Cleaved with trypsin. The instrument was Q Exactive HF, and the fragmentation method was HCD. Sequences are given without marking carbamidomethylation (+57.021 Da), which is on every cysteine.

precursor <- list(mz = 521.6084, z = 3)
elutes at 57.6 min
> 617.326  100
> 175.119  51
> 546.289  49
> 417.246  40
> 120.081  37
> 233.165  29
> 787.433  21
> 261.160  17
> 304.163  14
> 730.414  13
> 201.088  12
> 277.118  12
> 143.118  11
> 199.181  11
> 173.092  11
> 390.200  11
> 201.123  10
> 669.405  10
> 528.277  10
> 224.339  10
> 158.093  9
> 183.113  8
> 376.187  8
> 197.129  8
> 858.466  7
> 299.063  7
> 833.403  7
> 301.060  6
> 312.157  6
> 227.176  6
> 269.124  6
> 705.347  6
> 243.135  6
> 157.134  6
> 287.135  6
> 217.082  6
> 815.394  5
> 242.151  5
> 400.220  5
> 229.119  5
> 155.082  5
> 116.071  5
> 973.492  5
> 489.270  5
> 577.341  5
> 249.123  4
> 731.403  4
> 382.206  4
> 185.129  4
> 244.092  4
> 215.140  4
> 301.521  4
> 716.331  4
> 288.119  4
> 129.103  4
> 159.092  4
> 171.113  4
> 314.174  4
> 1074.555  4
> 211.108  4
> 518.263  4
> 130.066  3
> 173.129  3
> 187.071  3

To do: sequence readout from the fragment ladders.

Precursor m/z 521.6084 at 3+ works out to 1561.803 Da neutral mass.

y series read C-terminus first; origin at water plus a proton (19.018):
y1 175.119: +156.101 = R
y2 304.163: +129.044 = E
y3 417.246: +113.083 = L/I
y4 546.289: +129.043 = E
y5 617.326: +71.037 = A
y6 730.414: +113.088 = L/I
y7 787.433: +57.019 = G
y8 858.466: +71.033 = A
y9 973.492: +115.026 = D
y10 1074.555: +101.063 = T
Last y ion to whole peptide (MH+): 488.26 = an unassigned stretch

For the b series, read from the N-terminus and start from a proton (1.007):
b2 261.160: +260.153 = a gap that could be F + L/I
b3 390.200: +129.040 = E
b4 489.270: +99.070 = V
b6 705.347: +216.077 = a gap that could be D + T, or E + S
b? 833.403: +128.056 = a gap that could be Q, or A + G

Reading, N- to C-terminus: (260.153 Da)EVTDAGLAELER (unresolved stretches are given as masses). I and L are not distinguished.

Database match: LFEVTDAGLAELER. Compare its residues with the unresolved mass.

Gap 260.153 -> LF (260.152)
Whole peptide: calculated 1561.799 Da, measured 1561.803.

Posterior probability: 99%
Peak annotations: 120.081 F immonium, 143.118 internal GL-CO, 157.134 internal LA-CO, 158.093 y1-NH3, 171.113 internal GL, 173.092 internal AE-CO, 173.129 internal VT-CO, 175.119 y1, 183.113 internal VT-H2O, 185.129 internal LA, 187.071 internal DA, 201.088 internal AE, 201.123 internal VT, 211.108 internal EV-H2O, 215.140 internal EL-CO, 217.082 internal TD, 229.119 internal EV, 233.165 a2, 242.151 internal AGL, 243.135 internal EL, 244.092 internal DAG, 249.123 internal FE-CO, 261.160 b2, 277.118 internal FE, 287.135 y2-NH3, 288.119 internal TDA, 304.163 y2, 376.187 internal FEV, 390.200 b3, 400.220 y3-NH3, 417.246 y3, 489.270 b4, 528.277 y4-H2O, 546.289 y4, 617.326 y5, 705.347 b6, 730.414 y6, 787.433 y7, 815.394 b8-H2O, 833.403 b8, 858.466 y8, 973.492 y9, 1074.555 y10